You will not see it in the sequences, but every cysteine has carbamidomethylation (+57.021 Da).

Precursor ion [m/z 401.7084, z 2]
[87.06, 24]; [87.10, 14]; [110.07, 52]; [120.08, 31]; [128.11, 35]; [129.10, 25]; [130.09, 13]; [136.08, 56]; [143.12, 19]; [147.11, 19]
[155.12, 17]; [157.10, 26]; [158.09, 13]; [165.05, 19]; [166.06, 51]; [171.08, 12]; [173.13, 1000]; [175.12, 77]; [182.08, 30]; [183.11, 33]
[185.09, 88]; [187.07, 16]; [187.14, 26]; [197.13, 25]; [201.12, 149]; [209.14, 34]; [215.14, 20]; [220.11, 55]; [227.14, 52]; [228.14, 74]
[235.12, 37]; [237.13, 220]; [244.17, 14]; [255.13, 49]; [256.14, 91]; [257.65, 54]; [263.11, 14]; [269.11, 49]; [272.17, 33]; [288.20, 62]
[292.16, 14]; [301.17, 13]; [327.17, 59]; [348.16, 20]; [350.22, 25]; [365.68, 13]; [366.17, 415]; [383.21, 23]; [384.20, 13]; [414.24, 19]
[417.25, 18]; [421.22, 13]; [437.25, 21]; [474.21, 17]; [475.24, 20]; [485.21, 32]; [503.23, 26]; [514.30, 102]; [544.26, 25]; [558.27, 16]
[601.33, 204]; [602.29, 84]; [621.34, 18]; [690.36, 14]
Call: SIVHPSY [confident]
Mods: none
Monoisotopic mass: 801.4021 Da
Bonds covered: 5 of 6
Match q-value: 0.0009
Observed mass: 801.402 Da
Residues the ladder does not order: S1-I2
Peak labels: {"110.07": "Imm-H", "136.08": "Imm-Y", "157.10": "internal PS-CO", "173.13": "a2", "182.08": "y1", "183.11": "b2-H2O", "185.09": "internal PS", "201.12": "b2", "209.14": "internal VH-CO", "235.12": "internal HP", "237.13": "internal VH", "269.11": "y2", "348.16": "y3-H2O", "350.22": "internal IVH", "366.17": "y3", "421.22": "internal VHPS", "437.25": "b4", "485.21": "y4-H2O", "503.23": "y4", "602.29": "y5", "621.34": "b6"}

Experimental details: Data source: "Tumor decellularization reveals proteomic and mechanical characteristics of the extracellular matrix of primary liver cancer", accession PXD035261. The origin of the sample is Homo sapiens. The proteins had been digested by trypsin. Spectra from Orbitrap Fusion Lumos, fragmentation method HCD.